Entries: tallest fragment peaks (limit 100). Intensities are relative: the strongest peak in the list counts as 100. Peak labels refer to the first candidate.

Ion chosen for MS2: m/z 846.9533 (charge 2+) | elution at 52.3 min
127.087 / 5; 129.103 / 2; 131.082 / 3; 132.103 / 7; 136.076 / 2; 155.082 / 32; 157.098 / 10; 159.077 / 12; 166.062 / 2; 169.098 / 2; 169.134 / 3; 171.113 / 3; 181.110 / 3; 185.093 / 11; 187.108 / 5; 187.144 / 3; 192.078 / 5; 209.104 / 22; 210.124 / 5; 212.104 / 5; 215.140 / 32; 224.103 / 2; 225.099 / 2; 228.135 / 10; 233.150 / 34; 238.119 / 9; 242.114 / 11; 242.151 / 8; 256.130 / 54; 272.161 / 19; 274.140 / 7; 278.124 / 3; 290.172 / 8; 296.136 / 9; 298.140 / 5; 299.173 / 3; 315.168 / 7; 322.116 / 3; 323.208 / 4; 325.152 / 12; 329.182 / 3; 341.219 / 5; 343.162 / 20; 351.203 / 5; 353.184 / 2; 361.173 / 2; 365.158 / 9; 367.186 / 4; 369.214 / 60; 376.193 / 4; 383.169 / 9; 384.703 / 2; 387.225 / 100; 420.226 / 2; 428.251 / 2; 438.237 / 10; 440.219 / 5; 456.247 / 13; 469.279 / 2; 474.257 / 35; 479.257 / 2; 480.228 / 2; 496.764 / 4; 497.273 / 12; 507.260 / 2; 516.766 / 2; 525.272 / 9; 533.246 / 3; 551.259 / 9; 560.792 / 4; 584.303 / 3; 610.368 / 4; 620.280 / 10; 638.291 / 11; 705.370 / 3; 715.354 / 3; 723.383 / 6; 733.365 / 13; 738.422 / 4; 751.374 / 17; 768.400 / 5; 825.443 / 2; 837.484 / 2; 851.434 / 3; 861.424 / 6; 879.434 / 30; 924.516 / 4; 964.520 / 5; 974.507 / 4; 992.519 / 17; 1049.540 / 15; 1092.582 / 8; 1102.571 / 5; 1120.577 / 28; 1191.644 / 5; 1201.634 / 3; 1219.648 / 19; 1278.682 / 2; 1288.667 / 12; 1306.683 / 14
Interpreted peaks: 132.103 [y1 +L], 233.150 [y2 +T], 290.172 [y3 +G], 387.225 [y4 +P], 474.257 [y5 +S], 209.104 [b2 +AH], 296.136 [b3 +S], 383.169 [b4 +S], 551.259 [b6 +PA], 638.291 [b7 +S], 751.374 [b8 +L], 879.434 [b9 +Q], 440.219 [b9 2+], 992.519 [b10 +L], 496.764 [b10 2+], 1049.540 [b11 +G], 525.272 [b11 2+], 1120.577 [b12 +A], 560.792 [b12 2+], 1219.648 [b13 +V], 1306.683 [b14 +S], 215.140 [y2-H2O], 272.161 [y3-H2O], 369.214 [y4-H2O], 456.247 [y5-H2O], 924.516 [y10-H2O], 278.124 [b3-H2O], 365.158 [b4-H2O], 533.246 [b6-H2O], 620.280 [b7-H2O], 733.365 [b8-H2O], 861.424 [b9-H2O], 974.507 [b10-H2O], 516.766 [b11-NH3 2+], 1102.571 [b12-H2O], 1201.634 [b13-H2O], 1288.667 [b14-H2O], 181.110 [a2], 723.383 [a8], 851.434 [a9], 964.520 [a10], 1092.582 [a12], 1191.644 [a13], 1278.682 [a14], 127.087 [int(PG-CO)], 131.082 [int(AS-CO)], 155.082 [int(PG)], 157.098 [int(SP-CO)], 159.077 [int(AS)], 169.098 [int(PA)], 171.113 [int(LG)], 185.093 [int(SP)], 187.108 [int(VS)], 224.103 [int(SPG-H2O)], 225.099 [int(HS)], 228.135 [int(GAV)], 238.119 [int(SPA-H2O)], 242.114 [int(SPG)], 242.151 [int(LQ)], 256.130 [int(SPA)], 299.173 [int(QLG)], 315.168 [int(GAVS)], 329.182 [int(SLQ)], 341.219 [int(LGAV)], 343.162 [int(SSPA)], 497.273 [int(PASLQ)]
Proposed peptide: AHSSPASLQLGAVSPGTL [very high, 99%]
Modifications: none
Calculated monoisotopic mass: 1691.8842 Da
Precursor mass error: +4.6 ppm
Intensity explained: 87%
Protein match: Transcriptional coactivator YAP1 (YAP1, P46937)
Residues: 125-142
Species: Homo sapiens
Termini: one end was not made by the enzyme
Order taken from the database: A1-H2, P5-A6

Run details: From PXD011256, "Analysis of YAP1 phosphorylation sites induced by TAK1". The sample material stems from Homo sapiens. Experimental condition: strain: HEK293T; material: cells; genotype: Flag-YAP with HA-TAK1 kinase-dead overexpression; extract: anti-Flag immunoprecipitate (YAP). Proteins were digested with trypsin. Acquisition details: instrument LTQ Orbitrap Elite, fragmentation HCD.